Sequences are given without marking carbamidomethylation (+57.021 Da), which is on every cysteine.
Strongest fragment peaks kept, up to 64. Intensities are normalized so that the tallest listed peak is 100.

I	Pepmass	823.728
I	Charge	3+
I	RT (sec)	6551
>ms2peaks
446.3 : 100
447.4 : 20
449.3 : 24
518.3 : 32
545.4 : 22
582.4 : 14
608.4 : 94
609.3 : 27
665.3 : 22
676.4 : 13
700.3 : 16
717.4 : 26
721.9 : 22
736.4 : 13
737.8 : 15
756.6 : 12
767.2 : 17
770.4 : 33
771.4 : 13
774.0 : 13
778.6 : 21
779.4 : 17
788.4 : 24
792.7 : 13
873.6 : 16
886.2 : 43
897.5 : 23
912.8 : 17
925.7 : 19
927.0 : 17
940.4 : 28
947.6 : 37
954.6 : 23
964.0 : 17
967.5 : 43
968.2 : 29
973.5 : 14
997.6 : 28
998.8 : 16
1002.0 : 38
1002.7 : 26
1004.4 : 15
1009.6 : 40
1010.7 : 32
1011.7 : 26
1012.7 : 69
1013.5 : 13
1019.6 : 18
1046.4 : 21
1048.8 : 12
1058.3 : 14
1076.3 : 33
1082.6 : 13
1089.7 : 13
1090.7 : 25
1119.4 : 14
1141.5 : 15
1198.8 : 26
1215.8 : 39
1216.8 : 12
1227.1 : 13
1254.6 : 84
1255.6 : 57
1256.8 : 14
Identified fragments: 446.3: y4, 545.4: y5, 676.4: y6, 1019.6: y9, 1215.8: y11, 608.4: y11++, 721.9: y13++, 778.6: y14++, 886.2: y16++, 967.5: y17++, 1046.4: y19++, 449.3: b4, 1141.5: b10, 1254.6: b11, 1012.7: b18++, 897.5: b16++ or b8-NH3, 447.4: y4 iso1, 1216.8: y11 iso1, 1255.6: b11 iso1
Ranked matches:
#1 (+27.99)-FSDASYQSINIPVTQNMVPSSR	0.75
#2 FS(+27.99)DASYQSINIPVTQNMVPSSR	0.10
#3 something unlisted	0.15
Protein: Complement C5 (C5, P01031)
Position in protein: 518-539
Observed mass: 2468.162 Da

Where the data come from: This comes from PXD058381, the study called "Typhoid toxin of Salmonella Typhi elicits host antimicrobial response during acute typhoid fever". Sample species: Homo sapiens. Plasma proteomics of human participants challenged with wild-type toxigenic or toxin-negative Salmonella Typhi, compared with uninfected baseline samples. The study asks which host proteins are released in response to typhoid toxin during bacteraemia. Experimental condition: material: blood plasma, immunodepleted of 14 abundant proteins. The peptides result from digestion with trypsin. Fragmentation: CID; instrument: LTQ Orbitrap Elite. Expect fragment mass errors of up to 0.5 m/z.